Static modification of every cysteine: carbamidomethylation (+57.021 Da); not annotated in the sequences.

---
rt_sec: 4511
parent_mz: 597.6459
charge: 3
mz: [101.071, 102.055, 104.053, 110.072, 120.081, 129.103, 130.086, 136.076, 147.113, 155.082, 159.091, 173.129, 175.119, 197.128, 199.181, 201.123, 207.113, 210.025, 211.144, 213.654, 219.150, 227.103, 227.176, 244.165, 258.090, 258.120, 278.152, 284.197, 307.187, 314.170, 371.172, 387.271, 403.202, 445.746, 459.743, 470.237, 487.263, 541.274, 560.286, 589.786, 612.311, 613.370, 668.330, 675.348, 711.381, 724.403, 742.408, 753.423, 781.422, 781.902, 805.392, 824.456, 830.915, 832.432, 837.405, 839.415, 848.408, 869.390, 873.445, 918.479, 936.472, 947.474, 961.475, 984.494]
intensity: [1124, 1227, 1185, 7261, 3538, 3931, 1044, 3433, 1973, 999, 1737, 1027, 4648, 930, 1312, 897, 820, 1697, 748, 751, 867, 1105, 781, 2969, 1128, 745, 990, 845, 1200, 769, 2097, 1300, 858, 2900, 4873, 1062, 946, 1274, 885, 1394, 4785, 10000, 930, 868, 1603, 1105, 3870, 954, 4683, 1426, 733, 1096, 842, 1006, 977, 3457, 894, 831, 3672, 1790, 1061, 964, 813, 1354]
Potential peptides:
  IN[+0.9840]GRPIEHMEPEVLR (high)
Chemical formula: C77H127N23O24S
Calculated monoisotopic mass: 1789.9145 Da
Precursor mass error: +0.8 ppm
Explained intensity: 49%
Cleavages seen: 9 of 14
Protein match: Small ribosomal subunit protein uS9 (DPMN_006283, A0A9D4MRP1)
Position in protein: 34-48
Precursor neutral mass: 1789.916 Da
Order not shown by the fragments: G3-R4, P5-E7, P11-E12, V13-L14
Fragment matches:
mz,ion
102.055,E immonium
104.053,M immonium
110.072,H immonium
175.119,y1
201.123,a2
211.144,int(PI)
227.103,int(EP)
307.187,y5^2
387.271,y3
459.743,b8^2
589.786,b10^2
613.370,y5
675.348,y11^2
724.403,y6-H2O
742.408,y6
753.423,a7
781.422,b7
781.902,y13^2
830.915,y14-NH3^2
839.415,y14^2
873.445,y7
918.479,b8

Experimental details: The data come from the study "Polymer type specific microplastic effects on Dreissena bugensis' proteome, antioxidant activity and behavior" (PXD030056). The sample is from Dreissena rostriformis bugensis. The peptides result from digestion with trypsin. The mass spectrometer was Q Exactive HF-X.